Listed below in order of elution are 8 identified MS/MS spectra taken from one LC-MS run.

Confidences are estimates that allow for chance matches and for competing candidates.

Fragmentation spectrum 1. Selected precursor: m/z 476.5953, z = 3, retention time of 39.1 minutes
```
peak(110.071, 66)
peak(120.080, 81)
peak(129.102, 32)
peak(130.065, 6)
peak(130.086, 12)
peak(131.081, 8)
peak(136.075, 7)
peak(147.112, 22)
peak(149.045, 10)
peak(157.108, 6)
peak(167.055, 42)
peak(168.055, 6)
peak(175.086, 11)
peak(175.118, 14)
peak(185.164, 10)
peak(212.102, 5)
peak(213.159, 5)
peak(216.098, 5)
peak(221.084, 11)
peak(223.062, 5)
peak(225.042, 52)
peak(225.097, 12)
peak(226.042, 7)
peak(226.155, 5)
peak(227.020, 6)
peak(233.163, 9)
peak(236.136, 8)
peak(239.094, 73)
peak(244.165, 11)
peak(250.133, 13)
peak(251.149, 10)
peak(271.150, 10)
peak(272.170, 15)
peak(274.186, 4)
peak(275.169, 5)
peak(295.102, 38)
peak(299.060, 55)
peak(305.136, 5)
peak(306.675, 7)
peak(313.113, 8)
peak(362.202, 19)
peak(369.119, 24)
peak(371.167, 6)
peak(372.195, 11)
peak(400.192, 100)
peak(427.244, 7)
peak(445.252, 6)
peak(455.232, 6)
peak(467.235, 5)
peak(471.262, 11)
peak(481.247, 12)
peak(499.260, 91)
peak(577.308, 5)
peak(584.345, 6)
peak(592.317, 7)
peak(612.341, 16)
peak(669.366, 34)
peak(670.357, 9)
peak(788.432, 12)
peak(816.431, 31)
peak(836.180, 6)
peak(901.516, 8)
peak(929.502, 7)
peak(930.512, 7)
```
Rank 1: RNEVLGFLHSQK (99%)
Molecular formula: C63H102N20O18
Protein match: Methionine--tRNA ligase (metG, A0A0K2GGT8)
Species: Nitrospira moscoviensis
Measured neutral mass: 1426.764 Da
Order not shown by the fragments: R1-N2, L8-H9
Matched peaks:
```
peak(110.071, 66) [Imm-H]
peak(120.080, 81) [Imm-F]
peak(129.102, 32) [y1-H2O]
peak(130.065, 6) [none]
peak(130.086, 12) [y1-NH3]
peak(131.081, 8) [none]
peak(136.075, 7) [none]
peak(147.112, 22) [y1]
peak(149.045, 10) [none]
peak(157.108, 6) [none]
peak(167.055, 42) [none]
peak(168.055, 6) [none]
peak(175.086, 11) [none]
peak(175.118, 14) [none]
peak(185.164, 10) [int VL-CO]
peak(212.102, 5) [none]
peak(213.159, 5) [int VL]
peak(216.098, 5) [int SQ]
peak(221.084, 11) [none]
peak(223.062, 5) [none]
peak(225.042, 52) [none]
peak(225.097, 12) [int HS]
peak(226.042, 7) [none]
peak(226.155, 5) [none]
peak(227.020, 6) [none]
peak(233.163, 9) [none]
peak(236.136, 8) [none]
peak(239.094, 73) [none]
peak(244.165, 11) [none]
peak(250.133, 13) [b4++]
peak(251.149, 10) [int LH]
peak(271.150, 10) [b2]
peak(272.170, 15) [none]
peak(274.186, 4) [none]
peak(275.169, 5) [y2]
peak(295.102, 38) [none]
peak(299.060, 55) [none]
peak(305.136, 5) [none]
peak(306.675, 7) [b5++]
peak(313.113, 8) [none]
peak(362.202, 19) [y3]
peak(369.119, 24) [none]
peak(371.167, 6) [none]
peak(372.195, 11) [a3]
peak(400.192, 100) [b3]
peak(427.244, 7) [none]
peak(445.252, 6) [none]
peak(455.232, 6) [none]
peak(467.235, 5) [none]
peak(471.262, 11) [a4]
peak(481.247, 12) [b4-H2O]
peak(499.260, 91) [b4]
peak(577.308, 5) [b10++]
peak(584.345, 6) [a5]
peak(592.317, 7) [none]
peak(612.341, 16) [b5]
peak(669.366, 34) [b6]
peak(670.357, 9) [none]
peak(788.432, 12) [a7]
peak(816.431, 31) [b7]
peak(836.180, 6) [none]
peak(901.516, 8) [none]
peak(929.502, 7) [none]
peak(930.512, 7) [none]
```

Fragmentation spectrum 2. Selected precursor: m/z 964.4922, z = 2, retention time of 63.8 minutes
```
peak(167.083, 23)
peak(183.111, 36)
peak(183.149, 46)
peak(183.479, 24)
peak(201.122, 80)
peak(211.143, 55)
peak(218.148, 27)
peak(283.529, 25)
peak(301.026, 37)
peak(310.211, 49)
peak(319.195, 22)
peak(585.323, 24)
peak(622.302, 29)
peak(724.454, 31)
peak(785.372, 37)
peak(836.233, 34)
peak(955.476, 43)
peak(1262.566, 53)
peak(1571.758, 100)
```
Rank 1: EVKPLVFC[+57.0215]GLYSTDTAK (90%)
Molecular formula: C87H138N20O27S
Protein match: Elongation factor 4 (lepA, A0A0K2GGF0)
Species: Nitrospira moscoviensis
Measured neutral mass: 1926.970 Da
Order not shown by the fragments: E1-K3, P4-V6, F7-C8, G9-L10, S12-D14, A16-K17
Matched peaks:
```
peak(167.083, 23) [none]
peak(183.111, 36) [none]
peak(183.149, 46) [int PL-CO]
peak(183.479, 24) [none]
peak(201.122, 80) [a2]
peak(211.143, 55) [int PL]
peak(218.148, 27) [y2]
peak(283.529, 25) [none]
peak(301.026, 37) [none]
peak(310.211, 49) [int PLV]
peak(319.195, 22) [y3]
peak(585.323, 24) [none]
peak(622.302, 29) [y6]
peak(724.454, 31) [none]
peak(785.372, 37) [y7]
peak(836.233, 34) [none]
peak(955.476, 43) [y9]
peak(1262.566, 53) [y11]
peak(1571.758, 100) [y14]
```

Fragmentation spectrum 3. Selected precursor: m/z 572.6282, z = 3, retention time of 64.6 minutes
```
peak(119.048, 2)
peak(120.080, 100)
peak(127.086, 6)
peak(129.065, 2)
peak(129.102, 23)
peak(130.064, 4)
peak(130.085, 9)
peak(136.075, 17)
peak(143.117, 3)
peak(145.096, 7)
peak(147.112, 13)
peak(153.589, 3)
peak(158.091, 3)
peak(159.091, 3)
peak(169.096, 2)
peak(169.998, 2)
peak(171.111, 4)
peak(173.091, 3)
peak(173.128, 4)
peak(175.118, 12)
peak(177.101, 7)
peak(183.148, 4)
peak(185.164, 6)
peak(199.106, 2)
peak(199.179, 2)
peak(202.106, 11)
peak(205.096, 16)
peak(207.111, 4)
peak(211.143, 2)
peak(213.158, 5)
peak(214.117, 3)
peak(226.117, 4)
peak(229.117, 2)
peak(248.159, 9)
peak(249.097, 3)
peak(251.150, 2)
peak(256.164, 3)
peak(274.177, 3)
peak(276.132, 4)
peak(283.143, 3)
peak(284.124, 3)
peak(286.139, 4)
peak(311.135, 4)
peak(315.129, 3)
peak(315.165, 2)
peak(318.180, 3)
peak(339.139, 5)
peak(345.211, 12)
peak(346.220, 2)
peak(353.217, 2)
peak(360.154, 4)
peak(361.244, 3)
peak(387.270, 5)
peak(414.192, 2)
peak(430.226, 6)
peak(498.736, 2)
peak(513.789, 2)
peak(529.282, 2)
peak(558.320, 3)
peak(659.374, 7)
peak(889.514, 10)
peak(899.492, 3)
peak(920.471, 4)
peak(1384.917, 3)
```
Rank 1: FGAADDLHPNGFLITK (90%)
Molecular formula: C79H118N20O23
Protein match: Uncharacterized protein (NITMOv2_2526, A0A0K2GDL8)
Species: Nitrospira moscoviensis
Measured neutral mass: 1714.863 Da
Order not shown by the fragments: F1-G2, A4-L7, P9-L13
Matched peaks:
```
peak(119.048, 2) [none]
peak(120.080, 100) [Imm-F]
peak(127.086, 6) [none]
peak(129.065, 2) [int GA]
peak(129.102, 23) [y1-H2O]
peak(130.064, 4) [none]
peak(130.085, 9) [y1-NH3]
peak(136.075, 17) [none]
peak(143.117, 3) [none]
peak(145.096, 7) [none]
peak(147.112, 13) [y1]
peak(153.589, 3) [none]
peak(158.091, 3) [none]
peak(159.091, 3) [none]
peak(169.096, 2) [none]
peak(169.998, 2) [none]
peak(171.111, 4) [none]
peak(173.091, 3) [none]
peak(173.128, 4) [none]
peak(175.118, 12) [none]
peak(177.101, 7) [a2]
peak(183.148, 4) [none]
peak(185.164, 6) [none]
peak(199.106, 2) [none]
peak(199.179, 2) [none]
peak(202.106, 11) [none]
peak(205.096, 16) [b2]
peak(207.111, 4) [none]
peak(211.143, 2) [none]
peak(213.158, 5) [none]
peak(214.117, 3) [none]
peak(226.117, 4) [none]
peak(229.117, 2) [int DL]
peak(248.159, 9) [y2]
peak(249.097, 3) [none]
peak(251.150, 2) [int LH]
peak(256.164, 3) [none]
peak(274.177, 3) [none]
peak(276.132, 4) [b3]
peak(283.143, 3) [none]
peak(284.124, 3) [none]
peak(286.139, 4) [none]
peak(311.135, 4) [none]
peak(315.129, 3) [int GAAD]
peak(315.165, 2) [none]
peak(318.180, 3) [int GFL]
peak(339.139, 5) [none]
peak(345.211, 12) [none]
peak(346.220, 2) [none]
peak(353.217, 2) [none]
peak(360.154, 4) [none]
peak(361.244, 3) [y3]
peak(387.270, 5) [none]
peak(414.192, 2) [b8++]
peak(430.226, 6) [none]
peak(498.736, 2) [none]
peak(513.789, 2) [y9++]
peak(529.282, 2) [none]
peak(558.320, 3) [none]
peak(659.374, 7) [none]
peak(889.514, 10) [y8]
peak(899.492, 3) [none]
peak(920.471, 4) [none]
peak(1384.917, 3) [none]
```

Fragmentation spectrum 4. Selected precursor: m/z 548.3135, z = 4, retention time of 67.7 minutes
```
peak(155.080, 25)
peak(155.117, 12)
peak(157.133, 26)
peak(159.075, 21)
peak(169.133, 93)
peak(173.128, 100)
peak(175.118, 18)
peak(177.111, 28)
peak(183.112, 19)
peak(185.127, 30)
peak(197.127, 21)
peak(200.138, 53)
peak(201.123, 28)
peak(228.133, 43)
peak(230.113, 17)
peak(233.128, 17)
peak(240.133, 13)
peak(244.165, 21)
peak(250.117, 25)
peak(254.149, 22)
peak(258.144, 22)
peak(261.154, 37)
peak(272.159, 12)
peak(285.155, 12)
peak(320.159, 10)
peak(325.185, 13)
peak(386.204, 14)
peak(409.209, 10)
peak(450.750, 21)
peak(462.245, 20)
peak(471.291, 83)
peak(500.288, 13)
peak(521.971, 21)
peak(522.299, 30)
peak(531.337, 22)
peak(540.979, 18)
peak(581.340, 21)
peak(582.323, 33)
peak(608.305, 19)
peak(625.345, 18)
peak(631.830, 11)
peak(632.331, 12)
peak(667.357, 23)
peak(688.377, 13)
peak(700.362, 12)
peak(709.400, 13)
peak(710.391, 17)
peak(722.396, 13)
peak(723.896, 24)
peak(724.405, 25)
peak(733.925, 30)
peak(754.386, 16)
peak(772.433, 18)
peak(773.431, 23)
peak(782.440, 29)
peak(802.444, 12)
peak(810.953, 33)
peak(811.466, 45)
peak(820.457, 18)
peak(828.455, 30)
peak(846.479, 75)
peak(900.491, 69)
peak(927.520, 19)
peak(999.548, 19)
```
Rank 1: TGLNIAGPPPRPLDRFEIVK (90%)
Molecular formula: C100H164N28O27
Protein match: Putative quinol-cytochrome c reductase, iron sulfur subunit (NITMOv2_1279, A0A0K2GAT1)
Species: Nitrospira moscoviensis
Measured neutral mass: 2189.225 Da
Order not shown by the fragments: T1-G2, P9-K20
Matched peaks:
```
peak(155.080, 25) [none]
peak(155.117, 12) [none]
peak(157.133, 26) [none]
peak(159.075, 21) [b2]
peak(169.133, 93) [none]
peak(173.128, 100) [none]
peak(175.118, 18) [none]
peak(177.111, 28) [none]
peak(183.112, 19) [none]
peak(185.127, 30) [none]
peak(197.127, 21) [none]
peak(200.138, 53) [none]
peak(201.123, 28) [none]
peak(228.133, 43) [none]
peak(230.113, 17) [none]
peak(233.128, 17) [none]
peak(240.133, 13) [none]
peak(244.165, 21) [a3]
peak(250.117, 25) [none]
peak(254.149, 22) [b3-H2O]
peak(258.144, 22) [none]
peak(261.154, 37) [none]
peak(272.159, 12) [b3]
peak(285.155, 12) [int GLN]
peak(320.159, 10) [none]
peak(325.185, 13) [none]
peak(386.204, 14) [b4]
peak(409.209, 10) [none]
peak(450.750, 21) [none]
peak(462.245, 20) [none]
peak(471.291, 83) [none]
peak(500.288, 13) [none]
peak(521.971, 21) [y13+++]
peak(522.299, 30) [none]
peak(531.337, 22) [none]
peak(540.979, 18) [y14+++]
peak(581.340, 21) [none]
peak(582.323, 33) [none]
peak(608.305, 19) [none]
peak(625.345, 18) [none]
peak(631.830, 11) [none]
peak(632.331, 12) [none]
peak(667.357, 23) [none]
peak(688.377, 13) [none]
peak(700.362, 12) [none]
peak(709.400, 13) [none]
peak(710.391, 17) [none]
peak(722.396, 13) [none]
peak(723.896, 24) [none]
peak(724.405, 25) [b8]
peak(733.925, 30) [y12++]
peak(754.386, 16) [none]
peak(772.433, 18) [none]
peak(773.431, 23) [none]
peak(782.440, 29) [y13++]
peak(802.444, 12) [y14-NH3++]
peak(810.953, 33) [y14++]
peak(811.466, 45) [none]
peak(820.457, 18) [none]
peak(828.455, 30) [none]
peak(846.479, 75) [y15++]
peak(900.491, 69) [b10-H2O]
peak(927.520, 19) [none]
peak(999.548, 19) [none]
```
Likely also present: SIGPYSLVTQQPLGGK (3+, m/z 548.97): 201.123 -> b2, 258.144 -> b3, 261.154 -> y3, 471.291 -> y5, 828.455 -> y8, 927.520 -> y9

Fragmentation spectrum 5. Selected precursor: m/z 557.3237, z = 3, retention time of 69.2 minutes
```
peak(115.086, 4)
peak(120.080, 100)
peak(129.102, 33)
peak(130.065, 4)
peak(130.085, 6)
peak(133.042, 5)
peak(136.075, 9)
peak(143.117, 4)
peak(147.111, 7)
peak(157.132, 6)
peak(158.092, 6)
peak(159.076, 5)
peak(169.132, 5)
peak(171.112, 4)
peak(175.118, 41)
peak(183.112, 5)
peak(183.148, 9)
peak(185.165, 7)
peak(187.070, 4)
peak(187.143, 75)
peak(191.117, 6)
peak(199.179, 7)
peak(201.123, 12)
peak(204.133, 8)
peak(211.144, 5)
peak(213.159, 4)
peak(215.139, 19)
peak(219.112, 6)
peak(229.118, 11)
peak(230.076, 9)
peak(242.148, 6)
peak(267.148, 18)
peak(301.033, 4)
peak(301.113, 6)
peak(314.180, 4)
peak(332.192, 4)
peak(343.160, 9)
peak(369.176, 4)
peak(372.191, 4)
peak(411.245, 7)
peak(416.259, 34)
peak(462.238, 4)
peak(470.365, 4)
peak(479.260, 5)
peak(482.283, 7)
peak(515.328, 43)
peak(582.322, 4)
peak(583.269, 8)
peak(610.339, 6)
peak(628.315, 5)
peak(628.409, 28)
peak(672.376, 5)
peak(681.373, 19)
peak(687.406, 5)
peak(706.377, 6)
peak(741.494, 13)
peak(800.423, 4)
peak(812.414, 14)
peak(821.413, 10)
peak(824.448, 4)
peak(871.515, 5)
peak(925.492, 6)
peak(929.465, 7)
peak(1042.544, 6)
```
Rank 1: FAKPLDQELIVGLAR (99%)
Molecular formula: C77H128N20O21
Protein match: 1-deoxy-D-xylulose-5-phosphate synthase (dxs, A0A0K2G973)
Species: Nitrospira moscoviensis
Measured neutral mass: 1668.949 Da
Order not shown by the fragments: F1-A2, K3-Q7, G12-A14
Matched peaks:
```
peak(115.086, 4) [none]
peak(120.080, 100) [Imm-F]
peak(129.102, 33) [none]
peak(130.065, 4) [none]
peak(130.085, 6) [none]
peak(133.042, 5) [none]
peak(136.075, 9) [none]
peak(143.117, 4) [int GL-CO]
peak(147.111, 7) [none]
peak(157.132, 6) [none]
peak(158.092, 6) [y1-NH3]
peak(159.076, 5) [none]
peak(169.132, 5) [none]
peak(171.112, 4) [int GL]
peak(175.118, 41) [y1]
peak(183.112, 5) [none]
peak(183.148, 9) [int PL-CO]
peak(185.165, 7) [int IV-CO]
peak(187.070, 4) [none]
peak(187.143, 75) [none]
peak(191.117, 6) [a2]
peak(199.179, 7) [none]
peak(201.123, 12) [int LD-CO]
peak(204.133, 8) [none]
peak(211.144, 5) [int PL]
peak(213.159, 4) [int IV]
peak(215.139, 19) [none]
peak(219.112, 6) [b2]
peak(229.118, 11) [int LD]
peak(230.076, 9) [none]
peak(242.148, 6) [int GLA]
peak(267.148, 18) [none]
peak(301.033, 4) [none]
peak(301.113, 6) [none]
peak(314.180, 4) [none]
peak(332.192, 4) [none]
peak(343.160, 9) [none]
peak(369.176, 4) [none]
peak(372.191, 4) [none]
peak(411.245, 7) [none]
peak(416.259, 34) [y4]
peak(462.238, 4) [none]
peak(470.365, 4) [none]
peak(479.260, 5) [none]
peak(482.283, 7) [none]
peak(515.328, 43) [y5]
peak(582.322, 4) [none]
peak(583.269, 8) [int PLDQE]
peak(610.339, 6) [none]
peak(628.315, 5) [none]
peak(628.409, 28) [y6]
peak(672.376, 5) [none]
peak(681.373, 19) [none]
peak(687.406, 5) [none]
peak(706.377, 6) [none]
peak(741.494, 13) [y7]
peak(800.423, 4) [b7]
peak(812.414, 14) [none]
peak(821.413, 10) [none]
peak(824.448, 4) [none]
peak(871.515, 5) [none]
peak(925.492, 6) [none]
peak(929.465, 7) [b8]
peak(1042.544, 6) [b9]
```

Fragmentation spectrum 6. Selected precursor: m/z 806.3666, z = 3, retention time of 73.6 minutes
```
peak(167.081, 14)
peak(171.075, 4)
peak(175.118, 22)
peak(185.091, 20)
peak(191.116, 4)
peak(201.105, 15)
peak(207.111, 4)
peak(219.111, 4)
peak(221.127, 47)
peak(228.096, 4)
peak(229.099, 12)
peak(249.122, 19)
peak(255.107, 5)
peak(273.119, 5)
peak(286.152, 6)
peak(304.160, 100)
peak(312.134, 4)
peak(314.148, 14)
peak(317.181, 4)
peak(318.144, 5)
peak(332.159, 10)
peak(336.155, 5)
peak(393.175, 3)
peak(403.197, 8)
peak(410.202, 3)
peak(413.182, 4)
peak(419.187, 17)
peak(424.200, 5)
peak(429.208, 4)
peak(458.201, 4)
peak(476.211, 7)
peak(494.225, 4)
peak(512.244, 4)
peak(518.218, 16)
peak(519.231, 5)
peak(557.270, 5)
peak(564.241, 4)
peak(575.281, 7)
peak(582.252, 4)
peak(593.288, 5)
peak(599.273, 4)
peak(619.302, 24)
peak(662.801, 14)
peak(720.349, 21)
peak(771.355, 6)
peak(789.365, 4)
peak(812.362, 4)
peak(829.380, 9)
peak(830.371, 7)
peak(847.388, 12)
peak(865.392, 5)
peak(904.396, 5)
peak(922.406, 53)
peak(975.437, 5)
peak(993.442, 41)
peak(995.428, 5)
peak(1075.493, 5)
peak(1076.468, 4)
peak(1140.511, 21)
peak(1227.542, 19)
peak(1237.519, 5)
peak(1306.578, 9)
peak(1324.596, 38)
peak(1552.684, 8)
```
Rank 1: TFSTGVNGTPMPSFADSTTVDER (99%)
Molecular formula: C102H157N27O39S
Protein match: Putative Nitrite oxidoreductase, cytochrome c containing membrane subunit (NITMOv2_3640, A0A0K2GHE3)
Species: Nitrospira moscoviensis
Measured neutral mass: 2416.078 Da
Order not shown by the fragments: T1-F2, T4-G5, N7-T9, P10-M11, D16-S17, T19-V20
Matched peaks:
```
peak(167.081, 14) [int PS-H2O]
peak(171.075, 4) [none]
peak(175.118, 22) [y1]
peak(185.091, 20) [int PS]
peak(191.116, 4) [int FA-CO]
peak(201.105, 15) [int PM-CO]
peak(207.111, 4) [none]
peak(219.111, 4) [int FA]
peak(221.127, 47) [a2]
peak(228.096, 4) [none]
peak(229.099, 12) [int PM]
peak(249.122, 19) [b2]
peak(255.107, 5) [int NGT-H2O]
peak(273.119, 5) [int NGT]
peak(286.152, 6) [y2-H2O]
peak(304.160, 100) [y2]
peak(312.134, 4) [none]
peak(314.148, 14) [int PSF-H2O]
peak(317.181, 4) [none]
peak(318.144, 5) [b3-H2O]
peak(332.159, 10) [int PSF]
peak(336.155, 5) [b3]
peak(393.175, 3) [int FSTG]
peak(403.197, 8) [int PSFA]
peak(410.202, 3) [none]
peak(413.182, 4) [int PMPS]
peak(419.187, 17) [y3]
peak(424.200, 5) [none]
peak(429.208, 4) [none]
peak(458.201, 4) [none]
peak(476.211, 7) [b5-H2O]
peak(494.225, 4) [b5]
peak(512.244, 4) [none]
peak(518.218, 16) [none]
peak(519.231, 5) [none]
peak(557.270, 5) [none]
peak(564.241, 4) [none]
peak(575.281, 7) [b6-H2O]
peak(582.252, 4) [none]
peak(593.288, 5) [b6]
peak(599.273, 4) [none]
peak(619.302, 24) [y5]
peak(662.801, 14) [y12++]
peak(720.349, 21) [y6]
peak(771.355, 6) [none]
peak(789.365, 4) [y7-H2O]
peak(812.362, 4) [none]
peak(829.380, 9) [none]
peak(830.371, 7) [none]
peak(847.388, 12) [b9-H2O]
peak(865.392, 5) [none]
peak(904.396, 5) [y8-H2O]
peak(922.406, 53) [y8]
peak(975.437, 5) [y9-H2O]
peak(993.442, 41) [y9]
peak(995.428, 5) [none]
peak(1075.493, 5) [none]
peak(1076.468, 4) [b11-NH3]
peak(1140.511, 21) [y10]
peak(1227.542, 19) [y11]
peak(1237.519, 5) [none]
peak(1306.578, 9) [y12-H2O]
peak(1324.596, 38) [y12]
peak(1552.684, 8) [y14]
```

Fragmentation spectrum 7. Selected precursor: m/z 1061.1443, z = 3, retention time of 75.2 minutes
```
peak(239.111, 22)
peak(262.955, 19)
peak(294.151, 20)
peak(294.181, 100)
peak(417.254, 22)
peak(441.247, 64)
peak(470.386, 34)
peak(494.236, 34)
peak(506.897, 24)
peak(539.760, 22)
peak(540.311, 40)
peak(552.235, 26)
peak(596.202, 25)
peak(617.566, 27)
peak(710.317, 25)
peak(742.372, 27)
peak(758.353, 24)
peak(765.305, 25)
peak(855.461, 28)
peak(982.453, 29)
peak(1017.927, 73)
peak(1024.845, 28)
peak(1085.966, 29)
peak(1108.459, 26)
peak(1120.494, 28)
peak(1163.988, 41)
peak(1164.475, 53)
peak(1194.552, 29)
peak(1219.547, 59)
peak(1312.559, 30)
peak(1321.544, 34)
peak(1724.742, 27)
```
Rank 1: LDQHTDHC[+57.0215]LVHTGQNYDYELSDVFFK (90%)
Molecular formula: C141H201N37O46S
Protein match: UDP-N-acetylglucosamine 2-epimerase (NITMOv2_3487, A0A0K2GG94)
Species: Nitrospira moscoviensis
Measured neutral mass: 3180.411 Da
Order not shown by the fragments: L1-H4, T5-D6, H7-L9, H11-D17, Y18-E19, S21-D22, F25-K26
Matched peaks:
```
peak(239.111, 22) [b4-NH3++]
peak(262.955, 19) [none]
peak(294.151, 20) [none]
peak(294.181, 100) [y2]
peak(417.254, 22) [none]
peak(441.247, 64) [y3]
peak(470.386, 34) [none]
peak(494.236, 34) [b4]
peak(506.897, 24) [none]
peak(539.760, 22) [none]
peak(540.311, 40) [y4]
peak(552.235, 26) [b9-NH3++]
peak(596.202, 25) [none]
peak(617.566, 27) [none]
peak(710.317, 25) [b6]
peak(742.372, 27) [y6]
peak(758.353, 24) [none]
peak(765.305, 25) [none]
peak(855.461, 28) [y7]
peak(982.453, 29) [none]
peak(1017.927, 73) [b17++]
peak(1024.845, 28) [none]
peak(1085.966, 29) [none]
peak(1108.459, 26) [none]
peak(1120.494, 28) [b9]
peak(1163.988, 41) [b19++]
peak(1164.475, 53) [none]
peak(1194.552, 29) [none]
peak(1219.547, 59) [b10]
peak(1312.559, 30) [b22-H2O++]
peak(1321.544, 34) [b22++]
peak(1724.742, 27) [none]
```

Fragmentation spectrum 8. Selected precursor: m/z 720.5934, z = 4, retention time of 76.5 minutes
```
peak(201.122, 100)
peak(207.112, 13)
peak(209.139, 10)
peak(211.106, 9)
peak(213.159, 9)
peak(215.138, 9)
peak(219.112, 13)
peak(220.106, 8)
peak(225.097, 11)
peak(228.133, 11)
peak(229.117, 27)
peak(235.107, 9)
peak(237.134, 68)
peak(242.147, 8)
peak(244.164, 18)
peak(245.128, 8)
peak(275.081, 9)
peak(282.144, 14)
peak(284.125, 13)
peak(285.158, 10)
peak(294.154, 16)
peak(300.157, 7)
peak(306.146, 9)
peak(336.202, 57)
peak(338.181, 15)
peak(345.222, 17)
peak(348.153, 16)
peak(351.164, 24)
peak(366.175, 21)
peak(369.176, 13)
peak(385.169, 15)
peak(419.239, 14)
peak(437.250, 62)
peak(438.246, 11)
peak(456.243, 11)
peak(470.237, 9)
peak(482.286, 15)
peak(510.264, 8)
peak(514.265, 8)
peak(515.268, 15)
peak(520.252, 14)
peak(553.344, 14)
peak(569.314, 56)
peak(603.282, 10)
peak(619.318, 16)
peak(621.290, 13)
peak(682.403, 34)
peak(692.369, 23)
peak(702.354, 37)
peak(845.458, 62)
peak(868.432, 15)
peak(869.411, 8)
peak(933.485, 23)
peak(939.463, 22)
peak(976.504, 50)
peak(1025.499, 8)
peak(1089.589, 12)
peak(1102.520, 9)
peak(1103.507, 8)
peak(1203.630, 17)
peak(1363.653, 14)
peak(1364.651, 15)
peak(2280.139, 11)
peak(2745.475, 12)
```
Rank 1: EVASFAASHGPIYGEC[+57.0215]GGLMYLSHGIR (90%)
Molecular formula: C127H191N35O38S2
Protein match: Cobyrinate a,c-diamide synthase (cobB, A0A0K2GAQ6)
Species: Nitrospira moscoviensis
Measured neutral mass: 2878.344 Da
Order not shown by the fragments: E1-V2, S4-A7, S8-E15, G25-R27
Matched peaks:
```
peak(201.122, 100) [a2]
peak(207.112, 13) [none]
peak(209.139, 10) [none]
peak(211.106, 9) [b2-H2O]
peak(213.159, 9) [none]
peak(215.138, 9) [none]
peak(219.112, 13) [none]
peak(220.106, 8) [none]
peak(225.097, 11) [none]
peak(228.133, 11) [int GGL]
peak(229.117, 27) [b2]
peak(235.107, 9) [none]
peak(237.134, 68) [none]
peak(242.147, 8) [none]
peak(244.164, 18) [none]
peak(245.128, 8) [none]
peak(275.081, 9) [int C[+57.0215]GG]
peak(282.144, 14) [b3-H2O]
peak(284.125, 13) [none]
peak(285.158, 10) [y5++]
peak(294.154, 16) [none]
peak(300.157, 7) [b3]
peak(306.146, 9) [int ASF]
peak(336.202, 57) [none]
peak(338.181, 15) [int LSH]
peak(345.222, 17) [y3]
peak(348.153, 16) [none]
peak(351.164, 24) [none]
peak(366.175, 21) [none]
peak(369.176, 13) [b4-H2O]
peak(385.169, 15) [none]
peak(419.239, 14) [none]
peak(437.250, 62) [none]
peak(438.246, 11) [none]
peak(456.243, 11) [none]
peak(470.237, 9) [none]
peak(482.286, 15) [y4]
peak(510.264, 8) [none]
peak(514.265, 8) [none]
peak(515.268, 15) [none]
peak(520.252, 14) [none]
peak(553.344, 14) [none]
peak(569.314, 56) [y5]
peak(603.282, 10) [none]
peak(619.318, 16) [none]
peak(621.290, 13) [none]
peak(682.403, 34) [y6]
peak(692.369, 23) [none]
peak(702.354, 37) [none]
peak(845.458, 62) [y7]
peak(868.432, 15) [none]
peak(869.411, 8) [none]
peak(933.485, 23) [none]
peak(939.463, 22) [none]
peak(976.504, 50) [y8]
peak(1025.499, 8) [none]
peak(1089.589, 12) [y9]
peak(1102.520, 9) [y20++]
peak(1103.507, 8) [none]
peak(1203.630, 17) [y11]
peak(1363.653, 14) [y12]
peak(1364.651, 15) [y12 13C]
peak(2280.139, 11) [none]
peak(2745.475, 12) [none]
```

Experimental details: Organism: Nitrospira moscoviensis. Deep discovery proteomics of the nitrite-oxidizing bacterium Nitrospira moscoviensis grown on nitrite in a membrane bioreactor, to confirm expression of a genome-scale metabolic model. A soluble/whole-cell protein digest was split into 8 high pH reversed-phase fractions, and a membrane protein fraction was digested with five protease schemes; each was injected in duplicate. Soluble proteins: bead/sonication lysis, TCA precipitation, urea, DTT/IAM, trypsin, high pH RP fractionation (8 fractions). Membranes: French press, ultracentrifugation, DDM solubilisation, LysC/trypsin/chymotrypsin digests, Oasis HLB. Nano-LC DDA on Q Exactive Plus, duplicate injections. The sample: run type: fraction series; strain: M-1; genome: NZ_CP011801.1; material: cells; medium: NOB mineral salts medium with nitrite; setting: membrane bioreactor, steady state; extract: soluble protein fraction, high pH reversed-phase fractionated; fraction: high pH fraction 6. Proteins were subjected to digestion with trypsin.